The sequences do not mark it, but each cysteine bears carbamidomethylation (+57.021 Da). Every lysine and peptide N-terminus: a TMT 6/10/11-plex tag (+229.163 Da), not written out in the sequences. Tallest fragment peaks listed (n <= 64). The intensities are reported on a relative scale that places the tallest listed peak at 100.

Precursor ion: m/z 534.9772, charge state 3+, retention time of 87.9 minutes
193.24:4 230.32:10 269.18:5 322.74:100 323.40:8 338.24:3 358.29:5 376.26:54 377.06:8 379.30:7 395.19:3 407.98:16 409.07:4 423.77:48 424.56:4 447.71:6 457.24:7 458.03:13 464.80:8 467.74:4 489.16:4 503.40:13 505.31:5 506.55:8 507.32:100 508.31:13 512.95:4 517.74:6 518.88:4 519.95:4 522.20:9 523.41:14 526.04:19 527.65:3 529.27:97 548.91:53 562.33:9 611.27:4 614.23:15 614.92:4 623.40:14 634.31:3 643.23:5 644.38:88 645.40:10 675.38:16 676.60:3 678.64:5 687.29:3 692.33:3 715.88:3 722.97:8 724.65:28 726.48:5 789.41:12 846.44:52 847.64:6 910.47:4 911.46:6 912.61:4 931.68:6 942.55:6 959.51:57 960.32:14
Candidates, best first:
* QFGLNGIHMK - 0.99
Elemental formula: C67[13C]8H121N17[15N]2O17S
Precursor error: -1.2 ppm
Matched intensity: 77%
Bond coverage: 9 of 9
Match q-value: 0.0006
Source protein: Citrate lyase alpha chain (PAPYR_9652, A0ABQ8U7X2)
Location: 641-650
Neutral mass: 1601.910 Da
Stretches of unproven order: none
Labelled peaks:
193.24 4 ?
230.32 10 ?
269.18 5 ?
322.74 100 y3++
323.40 8 ?
338.24 3 ?
358.29 5 ?
376.26 54 y1
377.06 8 y1 isotope
379.30 7 y4++
395.19 3 b5++
407.98 16 y5++
409.07 4 ?
423.77 48 b6++
424.56 4 ?
447.71 6 ?
457.24 7 ?
458.03 13 ?
464.80 8 y6++
467.74 4 ?
489.16 4 ?
503.40 13 ?
505.31 5 b2
506.55 8 ?
507.32 100 y2
508.31 13 y2 isotope
512.95 4 ?
517.74 6 ?
518.88 4 ?
519.95 4 ?
522.20 9 ?
523.41 14 ?
526.04 19 ?
527.65 3 ?
529.27 97 precursor-H2O+++
548.91 53 b8++
562.33 9 b3
611.27 4 ?
614.23 15 b9++
614.92 4 ?
623.40 14 y9++
634.31 3 ?
643.23 5 ?
644.38 88 y3
645.40 10 y3 isotope
675.38 16 b4
676.60 3 ?
678.64 5 ?
687.29 3 ?
692.33 3 ?
715.88 3 ?
722.97 8 ?
724.65 28 ?
726.48 5 ?
789.41 12 b5
846.44 52 b6
847.64 6 ?
910.47 4 ?
911.46 6 y6-NH3
912.61 4 y6-NH3 isotope
931.68 6 ?
942.55 6 b7-NH3
959.51 57 b7
960.32 14 b7 isotope

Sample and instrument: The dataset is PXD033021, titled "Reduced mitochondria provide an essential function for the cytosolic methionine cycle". Derived from Paratrimastix pyriformis. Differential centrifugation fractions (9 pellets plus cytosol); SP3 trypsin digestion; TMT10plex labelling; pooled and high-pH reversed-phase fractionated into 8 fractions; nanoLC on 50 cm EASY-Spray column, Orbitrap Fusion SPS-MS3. Cleaved with trypsin. Spectra from Orbitrap Fusion, fragmentation method CID. Fragment tolerance: 0.5 m/z.